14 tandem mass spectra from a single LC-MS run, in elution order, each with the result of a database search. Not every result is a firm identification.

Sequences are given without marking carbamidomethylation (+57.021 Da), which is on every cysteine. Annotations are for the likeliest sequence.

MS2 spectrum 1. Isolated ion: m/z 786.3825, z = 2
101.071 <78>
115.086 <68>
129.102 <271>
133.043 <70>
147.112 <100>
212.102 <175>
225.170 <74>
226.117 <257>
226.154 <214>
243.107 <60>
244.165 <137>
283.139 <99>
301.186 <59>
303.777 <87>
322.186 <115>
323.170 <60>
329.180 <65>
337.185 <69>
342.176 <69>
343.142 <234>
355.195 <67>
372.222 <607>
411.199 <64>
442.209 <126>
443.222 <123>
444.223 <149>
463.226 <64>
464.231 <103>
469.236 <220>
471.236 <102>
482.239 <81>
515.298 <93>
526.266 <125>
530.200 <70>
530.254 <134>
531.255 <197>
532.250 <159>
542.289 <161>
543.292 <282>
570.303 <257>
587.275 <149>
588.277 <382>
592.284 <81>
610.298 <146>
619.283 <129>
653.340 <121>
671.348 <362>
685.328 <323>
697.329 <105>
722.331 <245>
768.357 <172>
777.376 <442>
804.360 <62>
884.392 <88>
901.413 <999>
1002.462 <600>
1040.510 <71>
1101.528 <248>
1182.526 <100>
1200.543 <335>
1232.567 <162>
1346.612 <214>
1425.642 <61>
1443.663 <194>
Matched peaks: y(1) +K (147.11) | y(3) +PQ (372.22) | y(4) +C (532.25) | y(5) +S (619.28) | y(7) +GQ (804.36) | y(8) +P (901.41) | y(9) +T (1002.46) | y(10) +V (1101.53) | y(11) +M (1232.57) | y(12) +N (1346.61) | y(13) +P (1443.66) | y(13)++ (722.33) | b(2) +KP (226.15) | b(4) +NM (471.24) | b(5) +V (570.30) | b(6) +T (671.35) | b(10) (1040.51) | b(11) +C (1200.54) | b(13) +PQ (1425.64) | y(1)-H2O (129.10) | y(3)-NH3 (355.20) | y(8)-NH3 (884.39) | y(8)-H2O++ (442.21) | b(3)-H2O (322.19) | b(3)-NH3 (323.17) | b(6)-H2O (653.34) | b(11)-H2O (1182.53) | precursor-H2O++ (777.38) | PN internal (212.10) | PQ internal (226.12) | PGQ internal (283.14) | PNM internal (343.14) | PGQSC internal (530.20) | Q immonium (101.07) | C(cam) immonium (133.04)
Leading candidate: KPNMVTPGQSCPQK
Match probability: 0.99
Lower-ranked matches: none found
Elemental formula: C65H110N20O21S2 | Precursor mass error: -5.8 ppm | Explained intensity: 66% | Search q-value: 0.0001 | Neutral mass: 1570.750 Da | Order not shown by the fragments: G8-Q9, P12-Q13

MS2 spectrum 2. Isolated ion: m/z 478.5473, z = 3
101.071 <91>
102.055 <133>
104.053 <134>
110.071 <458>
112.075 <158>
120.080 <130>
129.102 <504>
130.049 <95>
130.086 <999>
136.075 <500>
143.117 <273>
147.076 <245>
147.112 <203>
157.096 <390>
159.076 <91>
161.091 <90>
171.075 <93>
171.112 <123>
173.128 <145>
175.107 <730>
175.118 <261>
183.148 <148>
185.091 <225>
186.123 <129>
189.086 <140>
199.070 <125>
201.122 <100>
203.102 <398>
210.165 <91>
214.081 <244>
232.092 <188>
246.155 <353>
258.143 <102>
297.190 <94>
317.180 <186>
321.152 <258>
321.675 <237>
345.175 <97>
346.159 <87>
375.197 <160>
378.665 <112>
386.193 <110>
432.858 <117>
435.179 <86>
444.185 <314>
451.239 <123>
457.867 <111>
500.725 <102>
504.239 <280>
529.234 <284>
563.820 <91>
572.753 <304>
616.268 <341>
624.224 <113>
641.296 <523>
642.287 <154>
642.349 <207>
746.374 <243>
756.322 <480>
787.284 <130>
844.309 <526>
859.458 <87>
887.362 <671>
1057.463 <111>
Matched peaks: y(1) +R (175.12) | y(2) +A (246.16) | y(3) +E (375.20) | y(4) +E (504.24) | y(5) +H (641.30) | y(5)++ (321.15) | y(6) +D (756.32) | y(6)++ (378.67) | y(7) +M (887.36) | y(7)++ (444.19) | y(8)++ +I (500.73) | y(9) +G (1057.46) | y(9)++ (529.23) | y(10)++ +S (572.75) | y(11)++ +S (616.27) | b(2) +TT (203.10) | y(7)-H2O++ (435.18) | b(2)-H2O (185.09) | a(2) (175.11) | GI-CO internal (143.12) | TS-CO internal (161.09) | TS-H2O internal (171.08) | GI internal (171.11) | TS internal (189.09) | SSG-H2O internal (214.08) | SSG internal (232.09) | SGI internal (258.14) | SSGI internal (345.18) | E immonium (102.06) | M immonium (104.05) | H immonium (110.07)
Leading candidate: TTSSGIMDHEEAR
Match probability: 0.99
Lower-ranked matches: none found
Elemental formula: C56H92N18O24S | Precursor mass error: -3.6 ppm | Explained intensity: 54% | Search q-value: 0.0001 | Neutral mass: 1432.620 Da | Order not shown by the fragments: none

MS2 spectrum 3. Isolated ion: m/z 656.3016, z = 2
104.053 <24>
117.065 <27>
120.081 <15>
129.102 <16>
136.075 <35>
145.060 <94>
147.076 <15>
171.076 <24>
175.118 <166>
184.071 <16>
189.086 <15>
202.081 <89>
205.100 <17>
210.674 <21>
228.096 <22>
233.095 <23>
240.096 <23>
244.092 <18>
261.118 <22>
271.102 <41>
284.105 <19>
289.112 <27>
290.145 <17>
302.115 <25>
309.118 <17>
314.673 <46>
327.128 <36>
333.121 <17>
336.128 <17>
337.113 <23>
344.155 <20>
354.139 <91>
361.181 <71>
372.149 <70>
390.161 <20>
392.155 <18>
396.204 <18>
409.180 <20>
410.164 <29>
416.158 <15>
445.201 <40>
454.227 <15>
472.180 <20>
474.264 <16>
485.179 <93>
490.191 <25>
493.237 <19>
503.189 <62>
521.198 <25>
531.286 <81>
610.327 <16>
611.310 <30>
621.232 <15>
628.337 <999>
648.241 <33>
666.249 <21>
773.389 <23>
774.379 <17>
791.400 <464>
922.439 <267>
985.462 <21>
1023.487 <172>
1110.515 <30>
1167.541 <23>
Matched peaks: y(1) +R (175.12) | y(2) +D (290.15) | y(3) +A (361.18) | y(4) +I (474.26) | y(5) +G (531.29) | y(6) +P (628.34) | y(6)++ (314.67) | y(7) +Y (791.40) | y(7)++ (396.20) | y(8) +M (922.44) | y(9) +T (1023.49) | y(10) +S (1110.52) | y(11) +G (1167.54) | b(2) +SG (145.06) | b(3) +G (202.08) | b(4) +S (289.11) | b(5) +T (390.16) | b(6) +M (521.20) | y(3)-NH3 (344.16) | y(6)-H2O (610.33) | y(6)-NH3 (611.31) | y(7)-H2O (773.39) | y(7)-NH3 (774.38) | b(3)-H2O (184.07) | b(4)-H2O (271.10) | b(5)-H2O (372.15) | b(6)-H2O (503.19) | b(7)-H2O (666.25) | a(2) (117.07) | a(4) (261.12) | ST-H2O internal (171.08) | ST internal (189.09) | TM-CO internal (205.10) | TM internal (233.10) | PGIAD internal (454.23) | M immonium (104.05) | Y immonium (136.08)
Leading candidate: SGGSTMYPGIADR
Match probability: 0.99
Lower-ranked matches: none found
Elemental formula: C54H86N16O20S | Precursor mass error: -2.9 ppm | Explained intensity: 81% | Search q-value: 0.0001 | Neutral mass: 1310.589 Da | Order not shown by the fragments: S1-G2

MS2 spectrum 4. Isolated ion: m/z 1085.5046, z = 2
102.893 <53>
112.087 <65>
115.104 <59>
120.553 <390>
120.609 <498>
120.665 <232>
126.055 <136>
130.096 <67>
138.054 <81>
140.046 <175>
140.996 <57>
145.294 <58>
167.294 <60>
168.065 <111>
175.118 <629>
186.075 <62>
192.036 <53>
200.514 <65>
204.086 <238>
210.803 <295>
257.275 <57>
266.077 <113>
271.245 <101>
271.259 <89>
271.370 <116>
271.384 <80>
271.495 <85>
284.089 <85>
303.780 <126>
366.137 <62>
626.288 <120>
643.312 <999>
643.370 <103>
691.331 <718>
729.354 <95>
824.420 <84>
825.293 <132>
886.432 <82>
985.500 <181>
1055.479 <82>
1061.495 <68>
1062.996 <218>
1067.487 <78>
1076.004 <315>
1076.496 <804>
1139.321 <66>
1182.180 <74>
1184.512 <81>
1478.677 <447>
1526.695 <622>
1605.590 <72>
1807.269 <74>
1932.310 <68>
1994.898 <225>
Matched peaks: y(1) +R (175.12) | y(6) (691.33) | y(11) (1184.51) | y(15) (1526.70) | b(7) (643.31) | b(10) +TAA (886.43) | b(11) +V (985.50) | b(16) (1478.68) | b(21) (1994.90) | b(7)-NH3 (626.29) | precursor-H2O++ (1076.00) | precursor-NH3++ (1076.50) | R-NH3 immonium (112.09)
Leading candidate: RGTGGVDTAAVGGTYDISNSDR with an M+1 precursor
Match probability: 0.60
Lower-ranked matches: none of these, probability 0.40
Neutral mass: 2168.995 Da (M+1 peak)

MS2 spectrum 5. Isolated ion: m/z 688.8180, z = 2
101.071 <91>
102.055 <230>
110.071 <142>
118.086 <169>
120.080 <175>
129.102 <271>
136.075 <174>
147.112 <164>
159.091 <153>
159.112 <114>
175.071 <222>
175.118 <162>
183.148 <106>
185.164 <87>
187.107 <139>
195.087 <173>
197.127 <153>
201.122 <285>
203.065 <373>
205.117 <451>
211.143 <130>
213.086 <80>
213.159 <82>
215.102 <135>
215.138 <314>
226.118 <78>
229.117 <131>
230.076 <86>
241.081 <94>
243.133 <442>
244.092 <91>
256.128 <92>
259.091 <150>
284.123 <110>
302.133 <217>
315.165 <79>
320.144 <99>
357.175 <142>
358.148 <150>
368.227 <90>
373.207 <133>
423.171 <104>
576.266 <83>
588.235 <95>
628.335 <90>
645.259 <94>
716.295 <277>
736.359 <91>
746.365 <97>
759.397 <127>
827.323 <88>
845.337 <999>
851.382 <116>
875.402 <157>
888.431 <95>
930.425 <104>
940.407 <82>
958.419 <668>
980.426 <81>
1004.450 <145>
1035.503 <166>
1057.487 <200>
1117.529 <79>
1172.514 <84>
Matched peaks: y(1) +V (118.09) | y(2) +S (205.12) | y(3) +D (320.14) | b(2) +GH (195.09) | b(3) +Y (358.15) | b(5) +TE (588.24) | b(6) +G (645.26) | b(7) +A (716.30) | b(8) +E (845.34) | b(8)++ (423.17) | b(9) +L (958.42) | b(10) +V (1057.49) | b(11) +D (1172.51) | y(2)-H2O (187.11) | y(3)-H2O (302.13) | b(8)-H2O (827.32) | b(9)-H2O (940.41) | a(9) (930.43) | DS-CO internal (175.07) | LV-CO internal (185.16) | DS internal (203.07) | LV internal (213.16) | VD internal (215.10) | EL-CO internal (215.14) | EL internal (243.13) | E immonium (102.06) | H immonium (110.07) | Y immonium (136.08)
Leading candidate: GHYTEGAELVDSV
Match probability: 0.99
Lower-ranked matches: none found
Elemental formula: C59H89N15O23 | Precursor mass error: -3.0 ppm | Explained intensity: 59% | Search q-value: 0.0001 | Neutral mass: 1375.621 Da | Order not shown by the fragments: G1-H2, T4-E5

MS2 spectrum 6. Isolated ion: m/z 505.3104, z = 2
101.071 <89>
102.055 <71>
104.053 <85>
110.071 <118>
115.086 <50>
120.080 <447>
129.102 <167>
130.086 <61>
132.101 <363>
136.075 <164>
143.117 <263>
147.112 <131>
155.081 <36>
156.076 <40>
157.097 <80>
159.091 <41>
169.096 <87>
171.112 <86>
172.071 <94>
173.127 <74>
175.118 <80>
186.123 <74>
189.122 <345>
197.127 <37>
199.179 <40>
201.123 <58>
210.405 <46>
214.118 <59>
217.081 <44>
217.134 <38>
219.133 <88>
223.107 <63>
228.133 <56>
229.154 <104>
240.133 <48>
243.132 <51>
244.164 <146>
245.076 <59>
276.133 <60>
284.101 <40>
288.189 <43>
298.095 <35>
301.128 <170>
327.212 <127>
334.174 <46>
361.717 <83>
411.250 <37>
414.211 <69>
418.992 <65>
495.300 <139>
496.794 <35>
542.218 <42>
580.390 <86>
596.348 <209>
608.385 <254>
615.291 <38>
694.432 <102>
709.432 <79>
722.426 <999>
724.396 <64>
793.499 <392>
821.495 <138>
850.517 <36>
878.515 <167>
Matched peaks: y(1) +L (132.10) | y(2) +G (189.12) | y(3) +V (288.19) | b(2) +GI (171.11) | b(3) +R (327.21) | b(5) +PA (495.30) | b(6) +I (608.39) | b(7) +N (722.43) | b(7)++ (361.72) | b(8) +V (821.50) | b(8)++ (411.25) | b(9) +G (878.52) | a(2) (143.12) | a(6) (580.39) | a(7) (694.43) | a(8) (793.50) | a(9) (850.52) | precursor-NH3++ (496.79) | VG-CO internal (129.10) | VG internal (157.10) | PA internal (169.10) | NV-CO internal (186.12) | NV internal (214.12) | IN internal (228.13)
Leading candidate: GIRPAINVGL
Match probability: 0.99
Lower-ranked matches: none found
Elemental formula: C45H80N14O12 | Precursor mass error: -1.7 ppm | Explained intensity: 56% | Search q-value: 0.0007 | Neutral mass: 1008.606 Da | Order not shown by the fragments: G1-I2, P4-A5

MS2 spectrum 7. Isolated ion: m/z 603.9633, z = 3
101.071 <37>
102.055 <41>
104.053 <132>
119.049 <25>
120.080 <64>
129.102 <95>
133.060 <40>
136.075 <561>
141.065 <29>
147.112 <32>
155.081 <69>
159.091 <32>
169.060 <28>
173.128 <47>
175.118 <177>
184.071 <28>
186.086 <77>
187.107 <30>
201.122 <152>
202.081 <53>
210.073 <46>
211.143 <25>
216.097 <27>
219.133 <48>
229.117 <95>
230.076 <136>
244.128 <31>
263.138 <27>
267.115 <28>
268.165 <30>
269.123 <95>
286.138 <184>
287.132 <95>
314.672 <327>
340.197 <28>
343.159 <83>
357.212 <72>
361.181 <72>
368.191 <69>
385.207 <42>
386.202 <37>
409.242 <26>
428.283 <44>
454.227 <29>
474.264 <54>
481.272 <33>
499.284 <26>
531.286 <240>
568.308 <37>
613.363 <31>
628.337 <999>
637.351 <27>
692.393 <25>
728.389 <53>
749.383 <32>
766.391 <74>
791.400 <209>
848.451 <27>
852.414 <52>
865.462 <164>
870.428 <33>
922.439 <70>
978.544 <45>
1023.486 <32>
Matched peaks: y(1) +R (175.12) | y(3) +AD (361.18) | y(4) +I (474.26) | y(5) +G (531.29) | y(6) +P (628.34) | y(6)++ (314.67) | y(7) +Y (791.40) | y(8) +M (922.44) | y(9) +T (1023.49) | b(2) +AN (186.09) | b(3) +T (287.13) | b(4) +V (386.20) | b(5) +L (499.28) | b(2)-NH3 (169.06) | b(3)-H2O (269.12) | b(4)-H2O (368.19) | b(5)-H2O (481.27) | b(6)-H2O (568.31) | b(10)-H2O (870.43) | PG internal (155.08) | TV-CO internal (173.13) | SGG-H2O internal (184.07) | TV internal (201.12) | SGG internal (202.08) | NT internal (216.10) | PGI internal (268.17) | VLSG internal (357.21) | PGIAD internal (454.23) | M immonium (104.05) | Y immonium (136.08)
Leading candidate: ANTVLSGGSTMYPGIADR
Match probability: 0.99
Lower-ranked matches: none found
Elemental formula: C76H124N22O27S | Precursor mass error: -2.6 ppm | Explained intensity: 69% | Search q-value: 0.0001 | Neutral mass: 1808.868 Da | Order not shown by the fragments: A1-N2, S6-S9, A16-D17

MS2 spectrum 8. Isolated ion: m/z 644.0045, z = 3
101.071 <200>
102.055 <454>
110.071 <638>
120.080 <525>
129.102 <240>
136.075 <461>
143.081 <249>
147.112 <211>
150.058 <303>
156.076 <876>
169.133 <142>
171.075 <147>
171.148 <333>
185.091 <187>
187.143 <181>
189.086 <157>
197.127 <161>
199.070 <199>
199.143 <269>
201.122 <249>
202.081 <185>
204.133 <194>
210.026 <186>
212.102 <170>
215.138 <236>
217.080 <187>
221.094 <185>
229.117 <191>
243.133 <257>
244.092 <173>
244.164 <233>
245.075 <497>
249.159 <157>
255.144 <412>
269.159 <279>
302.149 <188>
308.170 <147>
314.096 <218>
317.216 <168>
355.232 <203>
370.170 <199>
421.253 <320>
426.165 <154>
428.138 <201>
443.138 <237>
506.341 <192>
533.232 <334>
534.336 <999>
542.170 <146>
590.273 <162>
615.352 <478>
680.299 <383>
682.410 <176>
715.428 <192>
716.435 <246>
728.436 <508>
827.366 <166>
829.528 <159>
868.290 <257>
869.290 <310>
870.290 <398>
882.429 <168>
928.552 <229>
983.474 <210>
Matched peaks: y(2) +HI (269.16) | y(7) (882.43) | y(8) +T (983.47) | b(3) +HGL (308.17) | b(4) +L (421.25) | b(5) +L (534.34) | a(5) (506.34) | Q immonium (101.07) | E immonium (102.06) | H immonium (110.07)
Leading candidate: HGLLLPNTTTDQELQHI
Match probability: 0.70
Lower-ranked matches: none of these, probability 0.30
Neutral mass: 1928.992 Da

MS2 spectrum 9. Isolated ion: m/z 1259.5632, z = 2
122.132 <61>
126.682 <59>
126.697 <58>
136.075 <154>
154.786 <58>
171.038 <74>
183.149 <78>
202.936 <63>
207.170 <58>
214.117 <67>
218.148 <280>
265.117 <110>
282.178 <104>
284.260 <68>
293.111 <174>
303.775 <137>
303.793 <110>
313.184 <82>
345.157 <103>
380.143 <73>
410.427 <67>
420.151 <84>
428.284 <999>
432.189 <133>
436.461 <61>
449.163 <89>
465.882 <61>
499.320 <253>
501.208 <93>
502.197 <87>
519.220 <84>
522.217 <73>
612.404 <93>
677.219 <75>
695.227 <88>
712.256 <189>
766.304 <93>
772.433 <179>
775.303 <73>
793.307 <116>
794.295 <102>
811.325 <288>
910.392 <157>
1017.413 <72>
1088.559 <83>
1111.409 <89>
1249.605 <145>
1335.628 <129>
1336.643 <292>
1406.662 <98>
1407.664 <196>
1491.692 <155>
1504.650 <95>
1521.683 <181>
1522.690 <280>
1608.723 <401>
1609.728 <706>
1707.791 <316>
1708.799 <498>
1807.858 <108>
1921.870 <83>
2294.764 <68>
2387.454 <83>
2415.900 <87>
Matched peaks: y(2) +AK (218.15) | y(4) +PI (428.28) | y(5) +A (499.32) | y(6) +L (612.40) | y(7) +C (772.43) | y(10) +TTN (1088.56) | y(12) +SC (1335.63) | y(13) +A (1406.66) | y(14) +N(deam) (1521.68) | y(15) +S (1608.72) | y(16) +V (1707.79) | b(2) +YE (293.11) | b(3) +S (380.14) | b(6) +SMN (712.26) | b(7) +V (811.33) | b(8) +V (910.39) | b(4)-H2O (449.16) | b(6)-NH3 (695.23) | b(7)-H2O (793.31) | b(7)-NH3 (794.30) | a(2) (265.12) | NV internal (214.12) | LAP internal (282.18) | NVV internal (313.18) | MNV internal (345.16) | SSMN internal (420.15) | SMNV internal (432.19) | Y immonium (136.08) | y(14) isotope (1522.69) | y(15) isotope (1609.73) | y(16) isotope (1708.80)
Leading candidate: YESSMNVVSN(deam)ASCTTNCLAPIAK
Match probability: 0.95
Lower-ranked matches: none found
Elemental formula: C103H168N28O39S3 | Precursor mass error: -2.7 ppm | Explained intensity: 68% | Neutral mass: 2517.112 Da | Order not shown by the fragments: Y1-E2, S4-N6, S12-C13, T14-N16, P20-I21, A22-K23

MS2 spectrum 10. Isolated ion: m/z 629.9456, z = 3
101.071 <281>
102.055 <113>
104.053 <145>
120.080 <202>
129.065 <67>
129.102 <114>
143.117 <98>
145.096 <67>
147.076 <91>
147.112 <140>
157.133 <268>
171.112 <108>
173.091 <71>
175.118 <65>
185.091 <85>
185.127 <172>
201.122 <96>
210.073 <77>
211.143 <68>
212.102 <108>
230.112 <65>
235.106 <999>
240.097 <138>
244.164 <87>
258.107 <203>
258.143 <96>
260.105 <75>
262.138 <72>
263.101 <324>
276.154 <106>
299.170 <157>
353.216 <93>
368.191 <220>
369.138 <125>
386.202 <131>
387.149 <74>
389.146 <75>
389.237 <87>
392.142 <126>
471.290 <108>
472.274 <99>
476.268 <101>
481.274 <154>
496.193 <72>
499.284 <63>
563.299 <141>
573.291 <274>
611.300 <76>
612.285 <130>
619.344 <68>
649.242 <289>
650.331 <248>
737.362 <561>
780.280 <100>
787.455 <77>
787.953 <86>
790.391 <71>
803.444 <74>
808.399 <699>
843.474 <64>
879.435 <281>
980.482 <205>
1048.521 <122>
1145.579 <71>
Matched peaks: y(1) +K (147.11) | y(2) +E (276.15) | y(3) +L (389.24) | y(4) +S (476.27) | y(5) +S (563.30) | y(6) +S (650.33) | y(7) +S (737.36) | y(8) +A (808.40) | y(9) +A (879.44) | y(10) +T (980.48) | b(2) +DF (263.10) | b(3) +E (392.14) | b(5) +QE (649.24) | b(6) +M (780.28) | y(1)-H2O (129.10) | y(2)-H2O (258.14) | y(8)-H2O (790.39) | a(2) (235.11) | TA-CO internal (145.10) | TA internal (173.09) | SL internal (201.12) | QT-H2O internal (212.10) | QT internal (230.11) | EQ-H2O internal (240.10) | EQ internal (258.11) | MQ internal (260.11) | EQE-H2O internal (369.14) | EQE internal (387.15) | QEM internal (389.15) | Q immonium (101.07) | E immonium (102.06) | M immonium (104.05) | F immonium (120.08)
Leading candidate: DFEQEMQTAASSSSLEK
Match probability: 0.99
Lower-ranked matches: none found
Elemental formula: C77H122N20O33S | Precursor mass error: -2.9 ppm | Explained intensity: 66% | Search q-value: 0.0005 | Neutral mass: 1886.815 Da | Order not shown by the fragments: D1-F2, Q4-E5

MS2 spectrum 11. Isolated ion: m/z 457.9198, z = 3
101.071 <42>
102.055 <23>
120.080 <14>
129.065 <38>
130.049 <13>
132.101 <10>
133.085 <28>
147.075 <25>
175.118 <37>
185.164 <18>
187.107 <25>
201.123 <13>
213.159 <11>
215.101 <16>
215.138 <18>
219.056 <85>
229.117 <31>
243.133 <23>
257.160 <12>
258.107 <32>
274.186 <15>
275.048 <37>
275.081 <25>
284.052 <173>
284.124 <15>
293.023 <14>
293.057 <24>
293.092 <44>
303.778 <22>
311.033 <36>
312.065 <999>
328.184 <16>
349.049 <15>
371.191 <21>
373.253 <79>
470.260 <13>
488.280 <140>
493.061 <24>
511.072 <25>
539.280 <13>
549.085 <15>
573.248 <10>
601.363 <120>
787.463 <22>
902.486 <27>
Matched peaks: y(1) +R (175.12) | y(2) +V (274.19) | y(3) +V (373.25) | y(4) +D (488.28) | y(5) +L (601.36) | y(7) +SV (787.46) | y(8) +D (902.49) | b(2) +GA (129.07) | b(3) +E (258.11) | b(4) +L (371.19) | b(5) +V (470.26) | y(2)-NH3 (257.16) | a(2) (101.07) | LVD internal (328.18) | E immonium (102.06)
Leading candidate: GAELVDSVLDVVR
Match probability: 0.99
Lower-ranked matches: none found
Elemental formula: C59H102N16O21 | Precursor mass error: -2.2 ppm | Explained intensity: 26% | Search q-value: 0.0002 | Neutral mass: 1370.738 Da | Order not shown by the fragments: G1-A2, S7-V8

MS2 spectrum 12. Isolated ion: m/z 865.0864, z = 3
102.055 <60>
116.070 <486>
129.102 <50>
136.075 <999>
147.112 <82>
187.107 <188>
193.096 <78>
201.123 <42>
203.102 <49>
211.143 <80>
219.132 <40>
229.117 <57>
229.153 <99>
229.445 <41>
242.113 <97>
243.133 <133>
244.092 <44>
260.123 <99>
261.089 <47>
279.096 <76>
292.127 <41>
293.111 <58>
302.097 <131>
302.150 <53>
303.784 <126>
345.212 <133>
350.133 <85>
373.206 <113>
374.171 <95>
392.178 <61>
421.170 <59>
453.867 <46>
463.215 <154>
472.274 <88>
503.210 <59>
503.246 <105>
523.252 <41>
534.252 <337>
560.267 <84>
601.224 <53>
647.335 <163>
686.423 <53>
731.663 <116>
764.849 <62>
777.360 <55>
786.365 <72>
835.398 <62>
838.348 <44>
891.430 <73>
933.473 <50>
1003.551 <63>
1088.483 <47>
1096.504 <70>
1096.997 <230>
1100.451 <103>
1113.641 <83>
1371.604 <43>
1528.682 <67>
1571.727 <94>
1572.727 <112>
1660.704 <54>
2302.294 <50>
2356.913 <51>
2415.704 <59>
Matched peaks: y(1) +P (116.07) | y(2) +L (229.15) | b(2) +TT (203.10) | b(3) +G (260.12) | b(4) +I (373.21) | b(5) +V (472.27) | b(14) (1371.60) | b(16) +TV (1571.73) | b(16)++ (786.37) | b(18)++ +PI (891.43) | y(2)-H2O (211.14) | b(3)-H2O (242.11) | b(16)-H2O++ (777.36) | a(4) (345.21) | GYA internal (292.13) | YEG internal (350.13) | EGYA internal (421.17) | IYEG internal (463.22) | PIYE internal (503.25) | PIYEG internal (560.27) | E immonium (102.06) | Y immonium (136.08) | b(16) isotope (1572.73)
Leading candidate: TTGIVMDSGDGVTHTVPIYEGYALP
Match probability: 0.90
Lower-ranked matches: none found
Elemental formula: C115H177N27O39S | Precursor mass error: -1.7 ppm | Explained intensity: 49% | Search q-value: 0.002 | Neutral mass: 2592.237 Da | Order not shown by the fragments: M6-H14, T15-V16, P17-I18, Y19-A23

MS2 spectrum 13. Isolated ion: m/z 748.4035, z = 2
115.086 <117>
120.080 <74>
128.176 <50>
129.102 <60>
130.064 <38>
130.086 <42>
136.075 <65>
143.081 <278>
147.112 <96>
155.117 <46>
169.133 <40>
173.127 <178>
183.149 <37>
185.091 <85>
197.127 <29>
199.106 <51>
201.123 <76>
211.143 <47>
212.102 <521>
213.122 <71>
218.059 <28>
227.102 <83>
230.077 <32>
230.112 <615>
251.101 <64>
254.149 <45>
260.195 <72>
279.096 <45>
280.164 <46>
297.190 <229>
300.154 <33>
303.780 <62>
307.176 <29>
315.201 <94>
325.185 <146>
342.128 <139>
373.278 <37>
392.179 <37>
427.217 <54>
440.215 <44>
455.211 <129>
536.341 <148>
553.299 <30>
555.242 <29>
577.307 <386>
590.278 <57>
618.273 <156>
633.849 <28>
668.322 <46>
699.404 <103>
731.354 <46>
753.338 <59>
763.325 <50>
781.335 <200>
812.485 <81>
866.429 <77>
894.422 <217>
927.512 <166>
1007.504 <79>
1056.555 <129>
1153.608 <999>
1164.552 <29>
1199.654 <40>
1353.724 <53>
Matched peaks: y(1) +K (147.11) | y(2) +I (260.20) | y(3) +L (373.28) | y(4) +Y (536.34) | y(5) +Y (699.40) | y(6) +L (812.49) | y(7) +D (927.51) | y(8) +E (1056.56) | y(9) +P (1153.61) | y(9)++ (577.31) | y(10)++ +L (633.85) | y(11) +S (1353.72) | b(2) +AA (143.08) | b(3) +S (230.11) | y(1)-H2O (129.10) | y(1)-NH3 (130.09) | b(3)-H2O (212.10) | b(4)-H2O (325.19) | a(2) (115.09) | SL-CO internal (173.13) | LP-CO internal (183.15) | PE-CO internal (199.11) | SL internal (201.12) | LP internal (211.14) | PE internal (227.10) | PED internal (342.13) | DLY internal (392.18) | SLPE internal (427.22) | LYY internal (440.22) | LPED internal (455.21) | LYYL internal (553.30) | DLYY internal (555.24) | PEDLY internal (618.27) | PEDLYY internal (781.34) | Y immonium (136.08)
Leading candidate: AASLPEDLYYLIK
Match probability: 0.99
Lower-ranked matches: none found
Elemental formula: C71H110N14O21 | Precursor mass error: -3.0 ppm | Explained intensity: 75% | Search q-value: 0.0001 | Neutral mass: 1494.792 Da | Order not shown by the fragments: none

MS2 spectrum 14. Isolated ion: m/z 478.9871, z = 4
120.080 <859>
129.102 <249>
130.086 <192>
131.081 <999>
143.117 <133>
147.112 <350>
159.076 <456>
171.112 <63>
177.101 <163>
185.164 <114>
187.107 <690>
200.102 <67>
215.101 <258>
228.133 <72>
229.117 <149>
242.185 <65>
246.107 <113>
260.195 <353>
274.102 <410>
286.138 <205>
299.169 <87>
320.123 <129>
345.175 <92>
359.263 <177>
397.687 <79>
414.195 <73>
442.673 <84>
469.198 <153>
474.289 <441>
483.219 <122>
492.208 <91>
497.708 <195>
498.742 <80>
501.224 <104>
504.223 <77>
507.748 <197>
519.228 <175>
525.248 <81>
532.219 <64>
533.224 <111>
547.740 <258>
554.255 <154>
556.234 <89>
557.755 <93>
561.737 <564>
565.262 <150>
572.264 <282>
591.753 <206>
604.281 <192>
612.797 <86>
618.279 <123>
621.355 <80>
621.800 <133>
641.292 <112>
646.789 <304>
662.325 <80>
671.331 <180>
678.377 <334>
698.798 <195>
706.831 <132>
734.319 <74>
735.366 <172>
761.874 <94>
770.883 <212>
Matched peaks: y(1) +K (147.11) | y(2) +L (260.20) | y(3) +V (359.26) | y(4) +D (474.29) | y(5) +F (621.36) | y(6) +G (678.38) | y(11)++ (565.26) | y(12)++ +I (621.80) | y(15)++ +GAV (735.37) | y(16)++ +A (770.88) | b(2) +SA (159.08) | b(3) +D (274.10) | b(6) +VAG (501.22) | b(7) +A (572.26) | b(8) +V (671.33) | y(1)-H2O (129.10) | y(1)-NH3 (130.09) | y(2)-H2O (242.19) | y(12)-H2O++ (612.80) | y(13)-H2O++ (662.33) | y(16)-H2O++ (761.87) | b(6)-H2O (483.22) | b(7)-H2O (554.26) | a(2) (131.08) | a(3) (246.11) | VA-CO internal (143.12) | VA internal (171.11) | DV-CO internal (187.11) | AGA internal (200.10) | DV internal (215.10) | VAG internal (228.13) | ADV internal (286.14) | VAGA internal (299.17) | GFD internal (320.12) | F immonium (120.08)
Leading candidate: SADVAGAVIDGAGLGFDVLK with a calcium ion in place of two protons (+37.947 Da); the site is not settled
Match probability: 0.90
Lower-ranked matches: none found
Neutral mass: 1911.919 Da

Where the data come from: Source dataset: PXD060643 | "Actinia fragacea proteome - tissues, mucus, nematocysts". Species of origin: Actinia fragacea. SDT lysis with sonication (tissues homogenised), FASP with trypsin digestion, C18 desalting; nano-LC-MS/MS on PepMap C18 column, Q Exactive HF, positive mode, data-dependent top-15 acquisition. Recorded for this sample: extract: SDT buffer protein extract, trypsin digest. The proteins underwent trypsin digestion. Instrument: Q Exactive HF, HCD.